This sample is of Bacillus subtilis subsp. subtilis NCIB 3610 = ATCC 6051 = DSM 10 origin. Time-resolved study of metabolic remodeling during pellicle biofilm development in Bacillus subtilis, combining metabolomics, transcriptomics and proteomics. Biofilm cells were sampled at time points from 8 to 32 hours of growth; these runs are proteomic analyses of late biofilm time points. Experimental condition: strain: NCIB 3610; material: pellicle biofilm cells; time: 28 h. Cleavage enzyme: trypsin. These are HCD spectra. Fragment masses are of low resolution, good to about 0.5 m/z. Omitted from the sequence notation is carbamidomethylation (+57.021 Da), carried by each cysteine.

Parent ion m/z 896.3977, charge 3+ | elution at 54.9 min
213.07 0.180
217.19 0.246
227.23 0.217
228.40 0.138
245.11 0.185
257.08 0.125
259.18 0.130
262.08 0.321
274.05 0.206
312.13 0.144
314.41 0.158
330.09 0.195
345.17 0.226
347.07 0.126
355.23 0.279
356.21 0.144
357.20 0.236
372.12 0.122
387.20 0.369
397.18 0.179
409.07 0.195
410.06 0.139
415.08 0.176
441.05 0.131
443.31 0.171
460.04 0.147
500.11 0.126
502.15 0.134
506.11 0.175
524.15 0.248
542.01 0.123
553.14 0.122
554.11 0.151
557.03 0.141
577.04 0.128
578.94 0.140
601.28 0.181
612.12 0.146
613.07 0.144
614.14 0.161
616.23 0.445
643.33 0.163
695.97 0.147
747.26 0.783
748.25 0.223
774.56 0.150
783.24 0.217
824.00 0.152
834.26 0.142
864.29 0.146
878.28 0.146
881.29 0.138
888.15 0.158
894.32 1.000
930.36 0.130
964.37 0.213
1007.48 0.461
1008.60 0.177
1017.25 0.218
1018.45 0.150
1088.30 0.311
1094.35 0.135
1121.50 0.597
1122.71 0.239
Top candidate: [-17.0265]-QSMLGGGFTIDNPNAIASCGCGSSFR
Conf.: 99%
Modifications: cyclisation to pyroglutamate on the N-terminus
Molecular formula: C111H171N33O39S3
Matched intensity: 17%
Bonds covered: 11 of 25
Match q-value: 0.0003
Protein match: Uncharacterized protein SufA (sufA, O32113)
Residues whose order the peaks leave open: Q1-M3, L4-G5, F8-A15, C19-G20, G22-S23, S24-R26
Fragment matches: 409.07 = y3; 553.14 = y5; 357.20 = y6++; 930.36 = y8; 1017.25 = y9; 1088.30 = y10; 601.28 = y11++; 1094.35 = y21++; 330.09 = b3; 500.11 = b5; 557.03 = b6; 614.14 = b7; 1018.45 = y9 isotope